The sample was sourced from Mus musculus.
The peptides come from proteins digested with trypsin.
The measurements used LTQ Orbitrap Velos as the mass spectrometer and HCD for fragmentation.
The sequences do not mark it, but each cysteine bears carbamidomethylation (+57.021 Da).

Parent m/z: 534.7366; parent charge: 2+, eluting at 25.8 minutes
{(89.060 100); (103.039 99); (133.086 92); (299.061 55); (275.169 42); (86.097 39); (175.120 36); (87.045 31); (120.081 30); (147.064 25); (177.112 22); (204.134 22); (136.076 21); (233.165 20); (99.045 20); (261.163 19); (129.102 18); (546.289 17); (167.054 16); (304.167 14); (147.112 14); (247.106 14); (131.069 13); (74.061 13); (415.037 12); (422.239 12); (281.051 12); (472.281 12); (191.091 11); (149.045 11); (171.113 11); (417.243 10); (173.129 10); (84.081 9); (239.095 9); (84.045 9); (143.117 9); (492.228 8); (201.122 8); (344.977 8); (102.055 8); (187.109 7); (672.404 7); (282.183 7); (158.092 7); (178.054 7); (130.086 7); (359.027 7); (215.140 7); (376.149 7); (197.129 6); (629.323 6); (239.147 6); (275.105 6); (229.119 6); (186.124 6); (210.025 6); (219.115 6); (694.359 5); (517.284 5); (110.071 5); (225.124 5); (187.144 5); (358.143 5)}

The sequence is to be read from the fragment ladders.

The neutral mass is 1067.459 Da for the 2+ precursor at m/z 534.7366.

y series read C-terminus first; origin at water plus a proton (19.018):
y1 175.120: +156.102 = R
y2 304.167: +129.047 = E
y3 417.243: +113.076 = L/I
y4 546.289: +129.046 = E
MH+ minus the last y ion: 522.18 = a gap (residues unknown)

The b ions, taken from the N-terminus, build up from a proton (1.007):
b? 275.105: +274.098 = a gap (residues unknown)
b? 376.149: +101.044 = T

The complement of y 546.289 lies 147.04 from b 376.149: M(+15.99)

Sequence with mass gaps: [gap 274.098]TM[Oxidation]ELER. L stands for leucine or isoleucine, which have the same mass.

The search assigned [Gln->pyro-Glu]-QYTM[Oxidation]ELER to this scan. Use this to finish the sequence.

- [Gln->pyro-Glu]-QY: calculated 274.095, observed 274.098
The peptide's calculated mass is 1067.459 Da.

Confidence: almost certain
What each peak is: imm(L/I) (86.097), y1+ (175.120), imm(Y) (136.076), y4+ (546.289), y2+ (304.167), a2+ (247.106), imm(T) (74.061), y3+ (417.243), a1+ (84.045), imm(E) (102.055), y1-NH3+ (158.092), b3+ (376.149), y5-CH4SO+ (629.323), b2+ (275.105), b3-H2O+ (358.143)